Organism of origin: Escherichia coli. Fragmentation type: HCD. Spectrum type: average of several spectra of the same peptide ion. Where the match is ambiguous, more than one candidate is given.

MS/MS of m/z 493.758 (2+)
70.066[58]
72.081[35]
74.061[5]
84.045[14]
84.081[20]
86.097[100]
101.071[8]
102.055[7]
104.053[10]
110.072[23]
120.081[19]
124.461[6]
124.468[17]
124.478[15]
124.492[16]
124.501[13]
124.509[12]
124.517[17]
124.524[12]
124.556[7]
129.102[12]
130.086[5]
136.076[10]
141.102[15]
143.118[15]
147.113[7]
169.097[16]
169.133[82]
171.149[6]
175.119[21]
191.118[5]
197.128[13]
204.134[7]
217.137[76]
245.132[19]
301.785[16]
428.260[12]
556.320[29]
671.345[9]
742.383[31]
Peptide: IMADQGPVR - 99%
Modifications: none
Theoretical neutral mass: 985.5015 Da
Protein match: HTH-type transcriptional regulator IlvY (ilvY, P05827)
Organism: Escherichia coli
Stretches of unproven order: I1-M2, G6-V8
Assigned peaks: 86.097: imm(L/I), 169.133: int(PV-28), 217.137: a2, 70.066: imm(P), 72.081: imm(V), 742.383: y7, 556.320: y5, 175.119: y1, 245.132: b2, 84.045: imm(Q-17), 197.128: int(PV), 428.260: y4, 104.053: imm(M), 671.345: y6, 101.071: imm(Q)